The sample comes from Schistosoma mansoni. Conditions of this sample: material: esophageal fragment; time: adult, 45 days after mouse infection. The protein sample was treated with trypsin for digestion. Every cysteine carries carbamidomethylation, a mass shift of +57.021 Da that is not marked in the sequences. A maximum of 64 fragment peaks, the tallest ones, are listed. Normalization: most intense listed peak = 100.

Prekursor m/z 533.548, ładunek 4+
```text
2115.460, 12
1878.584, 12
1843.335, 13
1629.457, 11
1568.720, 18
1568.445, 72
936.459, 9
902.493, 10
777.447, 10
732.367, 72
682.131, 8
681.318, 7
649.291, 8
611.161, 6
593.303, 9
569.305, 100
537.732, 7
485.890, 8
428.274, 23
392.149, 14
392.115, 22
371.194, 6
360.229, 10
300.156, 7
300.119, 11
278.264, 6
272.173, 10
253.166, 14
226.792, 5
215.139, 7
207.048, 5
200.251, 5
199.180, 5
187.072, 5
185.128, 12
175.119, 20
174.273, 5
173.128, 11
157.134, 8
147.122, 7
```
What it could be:
* LRPSDYFGEIALLLDRPR [probable, 90%]
Molecular formula: C97H155N27O27
Bond coverage: 6 of 17
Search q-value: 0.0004
From protein: Camp-dependent protein kinase type I-beta regulatory subunit, putative (A0A3Q0KDY6)
Fragment ions: 157.134 IA-CO internal | 175.119 y1 | 185.128 IA internal | 187.072 GE internal | 253.166 b2-NH3 | 272.173 y2 | 300.119 PSD internal | 300.156 GEI internal | 371.194 GEIA internal | 428.274 y3 | 569.305 b5 | 732.367 b6 | 936.459 b8